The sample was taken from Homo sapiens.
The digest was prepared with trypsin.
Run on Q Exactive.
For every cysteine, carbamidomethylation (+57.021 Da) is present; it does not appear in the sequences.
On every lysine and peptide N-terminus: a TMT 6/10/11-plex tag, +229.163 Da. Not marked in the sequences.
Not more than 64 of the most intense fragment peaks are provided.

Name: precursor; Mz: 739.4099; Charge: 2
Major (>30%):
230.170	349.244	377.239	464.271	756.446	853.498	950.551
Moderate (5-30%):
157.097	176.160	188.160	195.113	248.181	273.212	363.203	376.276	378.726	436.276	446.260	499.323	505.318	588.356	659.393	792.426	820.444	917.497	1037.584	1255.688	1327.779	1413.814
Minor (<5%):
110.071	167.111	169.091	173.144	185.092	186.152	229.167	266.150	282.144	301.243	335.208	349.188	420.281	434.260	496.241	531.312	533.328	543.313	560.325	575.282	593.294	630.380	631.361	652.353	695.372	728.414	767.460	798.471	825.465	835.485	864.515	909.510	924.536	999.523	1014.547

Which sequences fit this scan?
FSPPPAM[+15.9949]EK
Probability correct: 99%

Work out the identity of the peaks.
230.170: cleaved tag
853.498: y6-CH4SO+
464.271: b2+
950.551: y7-CH4SO+
377.239: b1+
756.446: y5-CH4SO+
349.244: a1+
436.276: a2+
376.276: y1+
588.356: y3-CH4SO+
917.497: y6+
505.318: y2+
1037.584: y8-CH4SO+
659.393: y4-CH4SO+
446.260: b2-H2O+
820.444: y5+
363.203: int PPPA
1014.547: y7+
543.313: b3-H2O+
533.328: a3+
266.150: int PPA
652.353: y3+
282.144: int SPP